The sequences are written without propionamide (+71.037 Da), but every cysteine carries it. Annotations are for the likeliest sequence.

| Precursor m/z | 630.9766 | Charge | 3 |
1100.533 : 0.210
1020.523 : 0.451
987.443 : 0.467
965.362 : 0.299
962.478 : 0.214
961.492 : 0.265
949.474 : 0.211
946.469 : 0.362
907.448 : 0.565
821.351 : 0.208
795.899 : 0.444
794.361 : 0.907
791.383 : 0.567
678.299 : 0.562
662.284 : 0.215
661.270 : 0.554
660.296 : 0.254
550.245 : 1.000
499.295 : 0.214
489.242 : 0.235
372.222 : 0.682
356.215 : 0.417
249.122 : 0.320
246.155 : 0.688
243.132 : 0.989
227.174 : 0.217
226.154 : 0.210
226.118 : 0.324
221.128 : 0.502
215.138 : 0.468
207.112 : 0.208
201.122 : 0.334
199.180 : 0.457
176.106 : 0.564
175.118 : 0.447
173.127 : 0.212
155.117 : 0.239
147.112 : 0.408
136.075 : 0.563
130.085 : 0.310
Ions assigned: 550.245 = y6 | 791.383 = y8 | 678.299 = y7 | 661.270 = y7-NH3 | 987.443 = b9 | 147.112 = y1 | 130.085 = y1-NH3 | 961.492 = y10 | 660.296 = y7-H2O | 1100.533 = b10
What it could be:
* SDKLPEEMGLLQGSSGDK 90%
Monoisotopic mass: 1889.9041 Da
Error: +2.1 ppm
Matched intensity: 27%
Bonds covered: 6 of 17
Source protein: Cell surface glycoprotein MUC18 (MCAM, P43121)
Position in protein: 614-631
Order taken from the database: S1-M8, G13-D17
Probable co-eluting peptide: IELLGSYDPQK, 2+, precursor 631.84. Ions: 243.132 = b2 | 356.215 = b3 | 372.222 = y3 | 794.361 = y7 | 907.448 = y8

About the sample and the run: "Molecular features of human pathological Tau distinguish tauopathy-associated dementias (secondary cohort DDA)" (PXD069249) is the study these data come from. The sample analysed here came from Homo sapiens. Proteins were proteolysed with trypsin. Tandem mass spectra were obtained on Q Exactive HF by means of HCD fragmentation.